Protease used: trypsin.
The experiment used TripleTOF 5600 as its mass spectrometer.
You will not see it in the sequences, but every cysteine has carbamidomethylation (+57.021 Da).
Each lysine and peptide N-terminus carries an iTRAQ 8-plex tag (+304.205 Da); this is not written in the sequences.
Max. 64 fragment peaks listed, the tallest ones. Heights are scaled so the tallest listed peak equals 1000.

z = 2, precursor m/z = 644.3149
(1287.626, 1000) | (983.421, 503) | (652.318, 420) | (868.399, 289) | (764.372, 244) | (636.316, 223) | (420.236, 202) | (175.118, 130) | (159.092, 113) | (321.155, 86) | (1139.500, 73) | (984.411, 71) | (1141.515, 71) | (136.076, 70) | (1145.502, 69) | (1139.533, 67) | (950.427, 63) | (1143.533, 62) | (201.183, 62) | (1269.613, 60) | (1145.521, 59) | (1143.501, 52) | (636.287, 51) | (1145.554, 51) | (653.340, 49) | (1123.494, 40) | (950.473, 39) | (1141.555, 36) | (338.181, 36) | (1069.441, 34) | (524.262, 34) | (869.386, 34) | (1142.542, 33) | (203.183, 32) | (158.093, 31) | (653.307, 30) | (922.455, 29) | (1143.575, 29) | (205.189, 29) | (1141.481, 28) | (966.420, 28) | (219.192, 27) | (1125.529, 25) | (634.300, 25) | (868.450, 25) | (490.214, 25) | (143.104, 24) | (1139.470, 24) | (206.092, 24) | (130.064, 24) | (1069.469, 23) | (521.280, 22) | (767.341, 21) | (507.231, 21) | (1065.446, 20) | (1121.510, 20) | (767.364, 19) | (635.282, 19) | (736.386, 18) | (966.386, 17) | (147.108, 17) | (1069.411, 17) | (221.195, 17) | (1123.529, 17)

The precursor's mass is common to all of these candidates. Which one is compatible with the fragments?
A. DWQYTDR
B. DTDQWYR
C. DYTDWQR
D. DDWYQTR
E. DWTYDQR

Which one? B, DTDQWYR. Tally of matched b and y ions: 3 for A, 10 for B, 3 for C, 3 for D and 3 for E.

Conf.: high
Ion assignments: 175.12 = y1 | 338.18 = y2 | 524.26 = y3 | 652.32 = y4 | 767.34 = y5 | 868.40 = y6 | 420.24 = b1 | 521.28 = b2 | 636.32 = b3 | 764.37 = b4 | 158.09 = y1-NH3 | 321.16 = y2-NH3 | 507.23 = y3-NH3 | 635.28 = y4-NH3 | 1287.63 = precursor | 136.08 = Y immonium | 159.09 = W immonium